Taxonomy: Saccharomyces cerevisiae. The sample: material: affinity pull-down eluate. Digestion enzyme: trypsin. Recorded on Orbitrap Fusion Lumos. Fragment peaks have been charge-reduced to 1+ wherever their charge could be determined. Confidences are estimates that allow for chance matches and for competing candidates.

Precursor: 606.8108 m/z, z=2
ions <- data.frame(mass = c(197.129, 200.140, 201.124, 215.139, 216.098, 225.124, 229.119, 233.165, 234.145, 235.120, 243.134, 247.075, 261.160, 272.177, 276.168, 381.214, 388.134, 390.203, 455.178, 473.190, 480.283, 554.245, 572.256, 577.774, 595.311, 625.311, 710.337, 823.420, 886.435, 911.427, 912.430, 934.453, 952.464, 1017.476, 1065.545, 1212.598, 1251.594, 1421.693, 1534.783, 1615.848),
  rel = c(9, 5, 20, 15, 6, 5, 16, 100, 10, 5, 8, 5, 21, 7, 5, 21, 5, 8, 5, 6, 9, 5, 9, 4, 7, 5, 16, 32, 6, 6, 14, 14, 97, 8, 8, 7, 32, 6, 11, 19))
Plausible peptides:
- FIEIDDVFSK, very strong
Monoisotopic mass: 1211.6074 Da | Mass error: -0.3 ppm | Matched intensity: 69% | Bonds covered: 8 of 9 | Taxon: Saccharomyces cerevisiae | Order not fixed by the main ion series: S9-K10
Peak labels:
ion	m/z
a2	233.165
y8	952.464
y7	823.420
b2	261.160
y3	381.214
ID-CO internal	201.124
y6	710.337
ID internal	229.119
IE-CO internal	215.139
y8-H2O	934.453
y2	234.145
y4	480.283
y9	1065.545
IE internal	243.134
b3	390.203
y5	595.311
EIDD internal	473.190
IE-H2O internal	225.124